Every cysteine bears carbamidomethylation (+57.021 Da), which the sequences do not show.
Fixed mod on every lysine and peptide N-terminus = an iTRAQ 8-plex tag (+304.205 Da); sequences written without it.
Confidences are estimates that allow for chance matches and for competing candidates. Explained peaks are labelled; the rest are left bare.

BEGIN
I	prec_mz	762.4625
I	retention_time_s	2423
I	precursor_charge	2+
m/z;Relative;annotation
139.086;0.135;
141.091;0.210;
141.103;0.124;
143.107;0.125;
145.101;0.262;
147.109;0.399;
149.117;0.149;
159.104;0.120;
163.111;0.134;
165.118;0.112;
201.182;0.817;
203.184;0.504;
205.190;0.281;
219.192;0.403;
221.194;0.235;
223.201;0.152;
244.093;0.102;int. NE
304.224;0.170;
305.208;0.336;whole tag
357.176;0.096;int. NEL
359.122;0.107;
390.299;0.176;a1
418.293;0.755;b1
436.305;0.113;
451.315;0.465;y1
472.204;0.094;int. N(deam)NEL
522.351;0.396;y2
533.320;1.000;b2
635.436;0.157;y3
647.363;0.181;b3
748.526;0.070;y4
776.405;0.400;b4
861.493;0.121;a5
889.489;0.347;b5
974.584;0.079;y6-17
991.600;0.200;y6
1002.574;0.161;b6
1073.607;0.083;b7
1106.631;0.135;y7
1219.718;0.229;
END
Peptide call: LN(deam)NELLAK
Est. probability: 99%
Modified residues: deamidation on N2; Formula: C54[13C]14H118N16[15N]2O20; Share of listed intensity explained: 53%; Cleavages seen: 7 of 7; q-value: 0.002; Order not fixed by the main ion series: none

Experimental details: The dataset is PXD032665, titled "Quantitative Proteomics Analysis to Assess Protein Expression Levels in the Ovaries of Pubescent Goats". organism=Capra hircus. Sample details: strain: Anhui white goat; material: ovary; itraq mix: prepubertal and pubertal ovaries. Proteolysis was carried out with trypsin. Acquisition instrument: Q Exactive HF.